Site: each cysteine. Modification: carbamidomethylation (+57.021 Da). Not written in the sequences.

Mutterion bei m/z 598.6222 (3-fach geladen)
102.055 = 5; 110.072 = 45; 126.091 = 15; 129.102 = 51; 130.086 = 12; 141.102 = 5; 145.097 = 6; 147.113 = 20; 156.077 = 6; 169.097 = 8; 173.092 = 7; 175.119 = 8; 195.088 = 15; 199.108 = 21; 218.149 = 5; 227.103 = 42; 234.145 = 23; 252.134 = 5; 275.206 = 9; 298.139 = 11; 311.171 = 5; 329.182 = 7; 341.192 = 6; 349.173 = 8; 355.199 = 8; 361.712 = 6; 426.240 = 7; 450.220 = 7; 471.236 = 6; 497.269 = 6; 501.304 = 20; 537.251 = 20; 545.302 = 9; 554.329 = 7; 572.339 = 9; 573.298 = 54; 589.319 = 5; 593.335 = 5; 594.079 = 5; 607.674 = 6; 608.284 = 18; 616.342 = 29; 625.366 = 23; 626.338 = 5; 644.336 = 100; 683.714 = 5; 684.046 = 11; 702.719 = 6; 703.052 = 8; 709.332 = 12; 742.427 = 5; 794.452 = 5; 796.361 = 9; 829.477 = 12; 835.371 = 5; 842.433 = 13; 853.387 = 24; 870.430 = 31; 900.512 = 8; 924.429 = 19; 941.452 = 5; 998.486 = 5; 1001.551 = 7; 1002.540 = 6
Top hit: RTVSEAPEAGSTASTDSK [99%]
Modifications: none | Monoisotopic mass: 1792.8439 Da | Explained intensity: 66% | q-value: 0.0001 | Protein match: Translation initiation factor 4B (NCU00457, Q7RXY7) | Observed mass: 1792.845 Da
Identified fragments: 102.055 -> E immonium; 129.102 -> y1-18; 130.086 -> y1-17; 141.102 -> AP-28 internal; 145.097 -> TA-28 internal; 147.113 -> y1; 169.097 -> AP internal; 173.092 -> TA internal; 199.108 -> PE-28 internal; 227.103 -> PE internal; 234.145 -> y2; 298.139 -> EAP internal; 349.173 -> y3; 426.240 -> b4-18; 450.220 -> y4; 471.236 -> b9(2+); 537.251 -> y5; 545.302 -> a5; 573.298 -> b5; 608.284 -> y6; 616.342 -> a6; 644.336 -> b6; 709.332 -> y7; 796.361 -> y8; 835.371 -> y9-18; 842.433 -> a8; 853.387 -> y9; 870.430 -> b8; 924.429 -> y10; 941.452 -> b9; 998.486 -> b10

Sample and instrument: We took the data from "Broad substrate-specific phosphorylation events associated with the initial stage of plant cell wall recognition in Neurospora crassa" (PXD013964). Species sampled: Neurospora crassa. Conditions of this sample: strain: FGSC 2489; genotype: wild type; medium: Vogel's salts, pre-grown on 2% sucrose; treatment: glucomannodextrins; dose: 2 mM; time: 2 minute. Proteins were digested with trypsin. Mass spectrometer: Q Exactive.